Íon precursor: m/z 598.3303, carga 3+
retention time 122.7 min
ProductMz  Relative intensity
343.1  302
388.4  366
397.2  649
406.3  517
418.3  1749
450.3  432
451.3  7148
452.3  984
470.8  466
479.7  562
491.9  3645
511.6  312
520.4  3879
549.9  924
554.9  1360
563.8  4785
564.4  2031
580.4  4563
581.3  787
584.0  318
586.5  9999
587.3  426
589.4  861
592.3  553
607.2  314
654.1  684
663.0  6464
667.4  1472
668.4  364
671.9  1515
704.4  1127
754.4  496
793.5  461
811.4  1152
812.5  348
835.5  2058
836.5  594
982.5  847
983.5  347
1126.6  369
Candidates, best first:
1) [TMTpro]-TIANMFGSSEK[TMTpro], probability 0.99
Elemental formula: C66[13C]14H131N15[15N]4O24S | Theoretical neutral mass: 1791.9686 Da | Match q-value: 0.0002 | Source protein: Lymphoid-specific helicase (HELLS, Q9NRZ9) | Position in protein: 487-497 | Observed mass: 1791.969 Da | Residues whose order the peaks leave open: T1-N4
Fragment ions: {"451.3": "y1", "663.0": "b10-H2O 2+", "563.8": "b8 2+", "580.4": "y2", "520.4": "b7 2+", "491.9": "b6 2+", "835.5": "b5", "418.3": "b5 2+", "671.9": "b10 2+", "667.4": "y3", "554.9": "b8-H2O 2+", "811.4": "y5", "704.4": "b4", "452.3": "y1 iso1", "982.5": "b6", "581.3": "y2 iso1", "397.2": "y5-H2O 2+", "836.5": "b5 iso1", "479.7": "y6 2+", "592.3": "p-H2O 3+", "754.4": "y4", "470.8": "y6-H2O 2+", "793.5": "y5-H2O", "1126.6": "b8", "668.4": "y3 iso1", "812.5": "y5 iso1", "983.5": "b6 iso1"}

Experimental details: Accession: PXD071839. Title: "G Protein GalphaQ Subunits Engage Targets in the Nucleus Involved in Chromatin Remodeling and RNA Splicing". The sample was prepared from Homo sapiens. Conditions of this sample: strain: HEK293A; material: cells; extract: streptavidin pulldown of biotinylated proteins; multiplexed conditions: Galphaq(Q209L)-TurboID, Galphaq(wild type)-TurboID, TurboID-CaaX control. The enzyme used for digestion was trypsin. The peptide ions were fragmented by CID; the mass spectrometer was Orbitrap Fusion. Fragment tolerance: 0.5 m/z.